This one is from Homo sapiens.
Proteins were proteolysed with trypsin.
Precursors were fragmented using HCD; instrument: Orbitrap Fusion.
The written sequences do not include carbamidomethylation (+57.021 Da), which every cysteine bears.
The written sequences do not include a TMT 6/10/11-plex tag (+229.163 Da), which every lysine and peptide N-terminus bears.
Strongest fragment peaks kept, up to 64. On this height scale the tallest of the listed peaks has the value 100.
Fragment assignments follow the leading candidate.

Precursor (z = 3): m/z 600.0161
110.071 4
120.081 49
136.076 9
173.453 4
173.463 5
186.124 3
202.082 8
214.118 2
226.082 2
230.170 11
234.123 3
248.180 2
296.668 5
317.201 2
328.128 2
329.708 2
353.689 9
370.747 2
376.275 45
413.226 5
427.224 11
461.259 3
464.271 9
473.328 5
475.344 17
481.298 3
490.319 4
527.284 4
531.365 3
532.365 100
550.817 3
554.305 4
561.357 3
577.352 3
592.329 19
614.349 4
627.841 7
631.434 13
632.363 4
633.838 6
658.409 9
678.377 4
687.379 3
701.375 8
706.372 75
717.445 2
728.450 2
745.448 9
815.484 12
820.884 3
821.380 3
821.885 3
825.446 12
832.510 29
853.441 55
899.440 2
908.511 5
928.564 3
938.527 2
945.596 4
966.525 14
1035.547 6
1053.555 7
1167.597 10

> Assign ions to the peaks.
376.275 y1 +K
475.344 y2 +V
532.365 y3 +G
631.434 y4 +V
832.510 y6 +SN
945.596 y7 +I
317.201 b1 +S
464.271 b2 +F
592.329 b3 +Q
706.372 b4 +N
853.441 b5 +F
966.525 b6 +I
1053.555 b7 +S
1167.597 b8 +N
728.450 y5-NH3
815.484 y6-NH3
928.564 y7-NH3
1035.547 b7-H2O
678.377 a4
825.446 a5
938.527 a6
186.124 internal NV-CO
202.082 internal SN
214.118 internal NV
120.081 imm F
230.170 intact tag

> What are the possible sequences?
1. SFQNFISNVGVK (prob. 99%)
Further peaks fit a co-eluting peptide: GFPTIYFSPANK/3 at m/z 600.68, with y2 490.319, y3 561.357, b4 632.363, y4 658.409, b5 745.448, b6 908.511